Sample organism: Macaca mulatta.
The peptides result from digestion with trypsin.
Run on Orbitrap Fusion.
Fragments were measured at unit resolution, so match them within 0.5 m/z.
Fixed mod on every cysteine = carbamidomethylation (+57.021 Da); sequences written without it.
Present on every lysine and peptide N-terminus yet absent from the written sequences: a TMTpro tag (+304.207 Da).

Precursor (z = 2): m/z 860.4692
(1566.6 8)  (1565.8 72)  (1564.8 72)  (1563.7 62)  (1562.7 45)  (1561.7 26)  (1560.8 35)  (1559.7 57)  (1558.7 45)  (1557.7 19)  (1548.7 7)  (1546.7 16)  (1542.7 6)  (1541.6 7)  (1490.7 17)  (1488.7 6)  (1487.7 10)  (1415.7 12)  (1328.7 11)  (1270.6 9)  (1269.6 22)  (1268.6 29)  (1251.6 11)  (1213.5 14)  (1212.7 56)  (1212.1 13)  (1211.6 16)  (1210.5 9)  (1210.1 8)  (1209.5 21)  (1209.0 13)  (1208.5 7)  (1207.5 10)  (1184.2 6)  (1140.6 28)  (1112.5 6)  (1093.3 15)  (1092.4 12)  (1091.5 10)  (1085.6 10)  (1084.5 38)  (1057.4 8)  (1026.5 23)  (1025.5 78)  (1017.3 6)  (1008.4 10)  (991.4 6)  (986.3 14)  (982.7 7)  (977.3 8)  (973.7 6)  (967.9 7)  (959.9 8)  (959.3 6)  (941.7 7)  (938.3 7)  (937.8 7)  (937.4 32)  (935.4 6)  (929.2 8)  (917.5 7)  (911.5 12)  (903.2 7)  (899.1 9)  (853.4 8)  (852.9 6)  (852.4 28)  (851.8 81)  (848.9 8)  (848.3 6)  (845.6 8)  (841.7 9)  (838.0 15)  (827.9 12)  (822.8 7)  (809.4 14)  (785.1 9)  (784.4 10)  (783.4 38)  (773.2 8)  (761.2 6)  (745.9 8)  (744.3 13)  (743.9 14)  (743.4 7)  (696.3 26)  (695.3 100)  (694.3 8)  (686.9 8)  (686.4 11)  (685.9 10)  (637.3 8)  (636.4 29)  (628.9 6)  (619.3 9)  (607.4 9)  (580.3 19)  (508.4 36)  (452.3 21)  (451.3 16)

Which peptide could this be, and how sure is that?
FQDNQFQGK (prob. 0.99)

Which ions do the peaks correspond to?
y1 (451.3), b1 (452.3), y2 (508.4), b2 (580.3), y3-NH3 (619.3), y3 (636.4), y3 M+1 (637.3), b3 (695.3), b3 M+1 (696.3), y4 (783.4), y4 M+1 (784.4), b4 (809.4), precursor-H2O^2 (851.8), y5 (911.5), b5 (937.4), y6 (1025.5), y6 M+1 (1026.5), b6 (1084.5), b6 M+1 (1085.6), y7 (1140.6), b7 (1212.7), b7 M+1 (1213.5), y8-NH3 or b8-H2O (1251.6), y8 (1268.6)